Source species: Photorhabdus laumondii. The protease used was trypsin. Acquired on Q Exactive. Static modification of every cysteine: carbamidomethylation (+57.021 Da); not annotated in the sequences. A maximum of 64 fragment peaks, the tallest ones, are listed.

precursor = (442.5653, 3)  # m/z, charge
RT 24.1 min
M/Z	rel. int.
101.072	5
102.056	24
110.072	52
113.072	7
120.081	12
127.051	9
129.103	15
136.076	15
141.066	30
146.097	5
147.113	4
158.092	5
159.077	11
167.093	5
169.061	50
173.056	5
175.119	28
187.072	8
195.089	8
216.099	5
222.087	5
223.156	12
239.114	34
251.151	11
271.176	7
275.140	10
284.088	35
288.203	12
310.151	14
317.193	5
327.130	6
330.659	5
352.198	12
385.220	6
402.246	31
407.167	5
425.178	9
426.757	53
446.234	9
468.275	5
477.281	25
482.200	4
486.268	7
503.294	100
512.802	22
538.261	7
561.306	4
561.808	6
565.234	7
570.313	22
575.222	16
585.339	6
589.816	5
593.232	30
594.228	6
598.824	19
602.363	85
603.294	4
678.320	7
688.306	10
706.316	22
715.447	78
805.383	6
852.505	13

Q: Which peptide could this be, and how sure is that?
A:
  EGDATHIVTNLR - 99%

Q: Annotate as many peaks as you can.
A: [(175.119, "y(1)"), (288.203, "y(2)"), (402.246, "y(3)"), (503.294, "y(4)"), (602.363, "y(5)"), (715.447, "y(6)"), (852.505, "y(7)"), (426.757, "y(7)²⁺"), (477.281, "y(8)²⁺"), (512.802, "y(9)²⁺"), (570.313, "y(10)²⁺"), (598.824, "y(11)²⁺"), (187.072, "b(2)"), (158.092, "y(1)-NH3"), (271.176, "y(2)-NH3"), (385.220, "y(3)-NH3"), (486.268, "y(4)-NH3"), (585.339, "y(5)-NH3"), (468.275, "y(8)-H2O²⁺"), (561.306, "y(10)-H2O²⁺"), (589.816, "y(11)-H2O²⁺"), (169.061, "b(2)-H2O"), (284.088, "b(3)-H2O"), (593.232, "b(6)-H2O"), (706.316, "b(7)-H2O"), (805.383, "b(8)-H2O"), (102.056, "a(1)"), (159.077, "a(2)"), (173.056, "internal GD"), (216.099, "internal TN"), (223.156, "internal HI-CO"), (239.114, "internal TH"), (251.151, "internal HI"), (310.151, "internal ATH"), (352.198, "internal THI"), (425.178, "internal DATH"), (110.072, "immonium H"), (561.808, "y(10)-H2O²⁺ 13C"), (594.228, "b(6)-H2O 13C")]

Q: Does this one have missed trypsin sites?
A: None.

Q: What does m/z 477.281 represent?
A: Assignment for m/z 477.281: y(8)²⁺, i.e. the last 8 residues (THIVTNLR), charge 2+.